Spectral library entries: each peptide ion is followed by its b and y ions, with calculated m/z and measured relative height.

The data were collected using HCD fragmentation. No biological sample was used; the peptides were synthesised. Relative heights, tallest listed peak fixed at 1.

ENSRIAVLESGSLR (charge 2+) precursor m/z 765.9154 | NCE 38
{175.119, 0.92} = y1
{244.093, 0.16} = b2
{288.203, 0.10} = y2
{331.125, 0.05} = b3
{385.711, 0.03} = b7++
{432.257, 0.10} = y4
{442.253, 0.03} = b8++
{487.226, 0.33} = b4
{506.775, 0.03} = b9++
{519.289, 0.71} = y5
{600.310, 0.06} = b5
{600.857, 0.07} = y11++
{644.373, 0.13} = y12++
{648.331, 0.28} = y6
{671.347, 0.13} = b6
{701.394, 0.46} = y13++
{761.415, 0.61} = y7
{770.416, 0.39} = b7
{860.484, 0.49} = y8
{883.500, 0.30} = b8
{931.521, 1.00} = y9
{1012.542, 0.43} = b9
{1044.605, 0.63} = y10
{1099.574, 0.05} = b10
{1156.596, 0.13} = b11
{1243.628, 0.21} = b12
{1356.712, 0.08} = b13

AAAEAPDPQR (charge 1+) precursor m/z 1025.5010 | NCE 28
{175.119, 0.03} = y1
{400.230, 1.00} = y3
{612.310, 0.02} = y5
{683.347, 0.15} = y6

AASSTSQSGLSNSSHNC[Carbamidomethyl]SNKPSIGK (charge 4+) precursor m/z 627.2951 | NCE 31
{143.081, 0.77} = b2
{147.113, 0.05} = y1
{204.134, 0.12} = y2
{230.114, 0.20} = b3
{251.155, 0.02} = y5++
{317.146, 0.07} = b4
{317.218, 0.06} = y3
{404.250, 0.04} = y4
{418.193, 0.02} = b5
{472.561, 0.03} = y13+++
{501.303, 0.47} = y5
{505.225, 0.02} = b6
{510.576, 0.03} = y14+++
{539.586, 0.15} = y15+++
{552.777, 0.03} = y10++
{577.281, 0.06} = y16+++
{596.288, 0.10} = y17+++
{621.306, 0.16} = y11++
{625.299, 0.18} = y18+++
{629.398, 0.06} = y6
{633.284, 0.03} = b7
{664.822, 0.14} = y12++
{667.985, 0.06} = y19+++
{696.996, 0.13} = y20+++
{708.338, 0.23} = y13++
{730.678, 0.09} = y21+++
{743.441, 0.03} = y7
{759.689, 0.05} = y22+++
{765.360, 0.31} = y14++
{777.337, 0.07} = b9
{788.700, 0.03} = y23+++
{808.876, 0.91} = y15++
{812.379, 0.01} = y24+++
{830.473, 0.02} = y8
{865.418, 0.18} = y16++
{893.929, 0.58} = y17++
{937.445, 1.00} = y18++
{990.504, 0.04} = y9
{1001.474, 0.13} = y19++
{1044.990, 0.18} = y20++
{1095.514, 0.06} = y21++
{1104.547, 0.07} = y10
{1241.606, 0.02} = y11

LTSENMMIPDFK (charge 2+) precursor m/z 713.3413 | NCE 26
{147.113, 0.04} = y1
{215.139, 0.18} = b2
{294.181, 0.24} = y2
{409.208, 0.04} = y3
{431.214, 0.02} = b4
{506.261, 1.00} = y4
{545.257, 0.01} = b5
{619.345, 0.15} = y5
{656.799, 0.01} = y11++
{676.297, 0.04} = b6
{750.385, 0.25} = y6
{807.338, 0.05} = b7
{881.426, 0.14} = y7
{920.422, 0.06} = b8
{995.469, 0.20} = y8
{1124.511, 0.09} = y9
{1211.543, 0.35} = y10
{1312.591, 0.05} = y11

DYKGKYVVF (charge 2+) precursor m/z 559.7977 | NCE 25
{166.086, 0.56} = y1
{265.155, 0.45} = y2
{279.098, 0.13} = b2
{407.193, 0.03} = b3
{420.753, 0.33} = y7++
{427.724, 0.25} = b7++
{477.258, 1.00} = b8++
{502.284, 0.89} = y8++
{592.309, 0.10} = b5
{712.403, 0.41} = y6
{755.372, 0.11} = b6
{840.498, 0.25} = y7
{854.441, 0.63} = b7
{953.509, 0.36} = b8

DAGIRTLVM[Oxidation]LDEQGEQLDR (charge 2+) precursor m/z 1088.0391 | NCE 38
{175.119, 1.00} = y1
{187.071, 0.07} = b2
{244.093, 0.25} = b3
{290.146, 0.03} = y2
{357.177, 0.10} = b4
{403.230, 0.03} = y3
{513.278, 0.14} = b5
{531.289, 0.25} = y4
{614.326, 0.02} = b6
{717.353, 0.11} = y6
{727.410, 0.09} = b7
{826.478, 0.14} = b8
{845.411, 0.18} = y7
{974.454, 0.57} = y8
{1086.598, 0.02} = b10
{1089.481, 0.14} = y9
{1201.625, 0.03} = b11
{1202.565, 0.14} = y10

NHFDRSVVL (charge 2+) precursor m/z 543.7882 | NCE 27
{132.102, 0.12} = y1
{231.170, 0.20} = y2
{252.109, 0.61} = b2
{379.172, 0.09} = b6++
{399.178, 0.08} = b3
{428.707, 0.56} = b7++
{478.241, 1.00} = b8++
{486.767, 0.36} = y8++
{573.372, 0.04} = y5
{688.399, 0.23} = y6
{835.467, 0.81} = y7
{856.406, 0.28} = b7
{955.474, 0.11} = b8

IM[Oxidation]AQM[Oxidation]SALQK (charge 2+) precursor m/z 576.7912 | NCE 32
{147.113, 0.17} = y1
{261.127, 0.58} = b2
{275.171, 0.12} = y2
{332.164, 0.12} = b3
{347.184, 0.02} = y6++
{388.255, 0.13} = y3
{411.213, 0.03} = y7++
{446.731, 0.04} = y8++
{459.293, 0.07} = y4
{460.222, 0.05} = b4
{520.249, 0.25} = y9++
{546.325, 0.17} = y5
{607.258, 0.02} = b5
{693.360, 0.23} = y6
{765.327, 0.06} = b7
{821.419, 0.18} = y7
{878.411, 0.03} = b8
{892.456, 1.00} = y8
{1006.470, 0.02} = b9
{1039.491, 0.12} = y9

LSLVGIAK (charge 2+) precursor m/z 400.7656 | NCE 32
{147.113, 0.21} = y1
{201.123, 0.55} = b2
{218.150, 0.64} = y2
{314.207, 0.02} = b3
{331.234, 0.12} = y3
{388.255, 0.79} = y4
{470.297, 0.09} = b5
{487.324, 0.60} = y5
{600.408, 0.62} = y6
{687.440, 1.00} = y7

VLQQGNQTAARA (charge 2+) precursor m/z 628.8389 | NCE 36
{213.160, 0.22} = b2
{246.156, 0.10} = y2
{317.193, 0.16} = y3
{341.218, 0.11} = b3
{388.230, 0.23} = y4
{458.733, 0.01} = y9++
{489.278, 0.31} = y5
{617.337, 0.17} = y6
{731.379, 0.19} = y7
{788.401, 1.00} = y8
{916.460, 0.92} = y9
{1044.518, 0.53} = y10
{1157.602, 0.04} = y11

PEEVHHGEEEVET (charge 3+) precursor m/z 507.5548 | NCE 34
{120.066, 0.60} = y1
{227.103, 0.19} = b2
{249.108, 0.05} = y2
{356.145, 0.14} = b3
{365.169, 0.03} = b6++
{393.680, 0.03} = b7++
{455.214, 0.06} = b4
{458.201, 0.22} = b8++
{465.196, 0.01} = y8++
{522.723, 0.54} = b9++
{587.244, 1.00} = b10++
{592.273, 0.12} = b5
{636.778, 0.09} = b11++
{729.331, 0.09} = b6
{786.353, 0.03} = b7
{915.396, 0.06} = b8
{929.385, 0.03} = y8
{1044.438, 0.07} = b9
{1173.481, 0.19} = b10
{1272.549, 0.01} = b11